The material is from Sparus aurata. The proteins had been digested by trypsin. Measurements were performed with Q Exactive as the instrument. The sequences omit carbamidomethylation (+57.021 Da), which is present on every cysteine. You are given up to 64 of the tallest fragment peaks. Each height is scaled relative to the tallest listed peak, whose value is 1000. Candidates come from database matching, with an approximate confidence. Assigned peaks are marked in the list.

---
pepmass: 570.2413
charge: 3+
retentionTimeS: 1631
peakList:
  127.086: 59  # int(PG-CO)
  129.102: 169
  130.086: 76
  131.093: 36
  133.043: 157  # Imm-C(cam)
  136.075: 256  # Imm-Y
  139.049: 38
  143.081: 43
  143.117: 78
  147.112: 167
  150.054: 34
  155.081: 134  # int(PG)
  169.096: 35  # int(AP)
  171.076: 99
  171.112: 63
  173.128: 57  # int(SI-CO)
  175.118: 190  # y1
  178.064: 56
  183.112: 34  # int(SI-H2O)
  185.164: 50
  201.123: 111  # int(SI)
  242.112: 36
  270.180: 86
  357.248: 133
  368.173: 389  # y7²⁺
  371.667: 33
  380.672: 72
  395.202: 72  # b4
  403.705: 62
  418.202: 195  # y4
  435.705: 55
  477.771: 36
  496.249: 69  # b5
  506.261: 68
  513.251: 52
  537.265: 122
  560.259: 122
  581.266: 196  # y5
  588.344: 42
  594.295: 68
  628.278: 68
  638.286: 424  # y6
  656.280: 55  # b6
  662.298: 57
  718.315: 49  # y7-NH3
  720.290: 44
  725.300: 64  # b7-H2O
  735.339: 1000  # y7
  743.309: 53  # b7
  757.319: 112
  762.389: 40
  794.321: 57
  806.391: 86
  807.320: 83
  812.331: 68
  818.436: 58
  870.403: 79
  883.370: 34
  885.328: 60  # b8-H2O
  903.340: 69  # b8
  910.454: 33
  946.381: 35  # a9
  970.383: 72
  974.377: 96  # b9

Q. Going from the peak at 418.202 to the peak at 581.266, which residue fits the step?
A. The gap is 163.064, which matches tyrosine (Y), residue mass 163.063.

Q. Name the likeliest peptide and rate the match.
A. {"GSIHTCSCAPGYGGER": "high, 99%"}
Likely co-fragmented peptide: LGVIEDHSNR/2 at m/z 570.29, with 171.112 [b2]; 270.180 [b3]; 513.251 [y4]; 628.278 [y5]; 757.319 [y6]; 870.403 [y7]